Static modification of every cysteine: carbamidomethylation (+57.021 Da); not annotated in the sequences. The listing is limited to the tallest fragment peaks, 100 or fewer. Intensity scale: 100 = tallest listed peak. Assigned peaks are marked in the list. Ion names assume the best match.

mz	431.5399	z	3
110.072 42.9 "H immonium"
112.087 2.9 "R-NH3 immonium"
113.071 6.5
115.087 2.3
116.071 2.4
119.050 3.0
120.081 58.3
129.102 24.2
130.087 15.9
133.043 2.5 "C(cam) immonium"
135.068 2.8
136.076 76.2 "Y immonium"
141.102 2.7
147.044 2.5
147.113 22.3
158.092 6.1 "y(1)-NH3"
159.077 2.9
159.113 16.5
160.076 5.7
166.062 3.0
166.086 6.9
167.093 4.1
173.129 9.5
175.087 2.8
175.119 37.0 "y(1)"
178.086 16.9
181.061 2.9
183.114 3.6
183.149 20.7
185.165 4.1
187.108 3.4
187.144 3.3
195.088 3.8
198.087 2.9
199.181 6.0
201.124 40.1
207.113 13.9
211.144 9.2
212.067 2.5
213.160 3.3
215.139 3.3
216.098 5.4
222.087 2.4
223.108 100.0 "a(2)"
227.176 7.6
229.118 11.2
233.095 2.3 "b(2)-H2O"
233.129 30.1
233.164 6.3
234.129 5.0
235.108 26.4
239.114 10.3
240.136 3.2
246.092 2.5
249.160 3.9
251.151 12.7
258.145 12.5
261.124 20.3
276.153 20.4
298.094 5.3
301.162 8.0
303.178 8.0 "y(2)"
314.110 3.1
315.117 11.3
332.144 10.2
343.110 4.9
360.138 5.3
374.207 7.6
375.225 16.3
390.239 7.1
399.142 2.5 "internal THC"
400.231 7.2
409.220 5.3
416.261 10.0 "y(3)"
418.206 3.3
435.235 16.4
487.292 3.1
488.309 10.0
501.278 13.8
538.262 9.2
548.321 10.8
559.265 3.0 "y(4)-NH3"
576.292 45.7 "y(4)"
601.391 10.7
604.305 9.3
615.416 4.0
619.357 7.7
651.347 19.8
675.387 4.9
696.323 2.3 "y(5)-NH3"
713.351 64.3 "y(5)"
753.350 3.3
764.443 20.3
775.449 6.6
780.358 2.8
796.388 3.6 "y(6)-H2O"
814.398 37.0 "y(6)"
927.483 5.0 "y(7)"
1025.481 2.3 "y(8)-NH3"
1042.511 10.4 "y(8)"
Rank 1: SYDLTHCLQR (0.99)
Modifications: only the fixed ones
Chemical formula: C54H85N17O18S
Mass error: -0.0 ppm
Share of listed intensity explained: 38%
Bonds covered: 8 of 9
Precursor neutral mass: 1291.598 Da

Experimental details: The study covers Spodoptera frugiperda and Trichoplusia ni. Digestion enzyme: trypsin. The peak lists were processed by MaxQuant, which moves fragments of known charge to their 1+ m/z.